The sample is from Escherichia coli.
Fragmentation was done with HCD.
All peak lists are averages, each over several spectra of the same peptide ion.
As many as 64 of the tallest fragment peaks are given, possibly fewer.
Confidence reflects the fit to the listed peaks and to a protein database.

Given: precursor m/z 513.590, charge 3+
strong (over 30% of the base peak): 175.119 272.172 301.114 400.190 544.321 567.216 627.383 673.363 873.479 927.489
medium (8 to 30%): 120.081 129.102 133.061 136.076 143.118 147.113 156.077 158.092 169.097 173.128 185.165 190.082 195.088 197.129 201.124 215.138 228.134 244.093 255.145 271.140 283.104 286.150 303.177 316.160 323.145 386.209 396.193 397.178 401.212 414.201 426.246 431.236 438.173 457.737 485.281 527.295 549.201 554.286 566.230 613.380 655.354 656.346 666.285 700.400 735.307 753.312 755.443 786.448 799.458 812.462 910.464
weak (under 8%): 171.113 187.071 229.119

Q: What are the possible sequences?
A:
  HGGAN[+0.9840]EVSLEIQQR (confidence 0.99)

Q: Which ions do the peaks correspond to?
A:
158.092,y1-17
175.119,y1
195.088,b2
244.093,GAN[+0.9840] internal
286.150,y2-17
301.114,GGAN[+0.9840] internal
303.177,y2
323.145,b4
431.236,y3
438.173,b5
527.295,y4-17
544.321,y4
549.201,b6-18
567.216,b6
655.354,y5-18
666.285,b7
673.363,y5
735.307,b8-18
753.312,b8
786.448,y6
873.479,y7

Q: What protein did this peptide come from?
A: 2-methylcitrate synthase (prpC, P31660), residues 235 to 248.

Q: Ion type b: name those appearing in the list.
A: b2, b4, b5, b6, b7 and b8.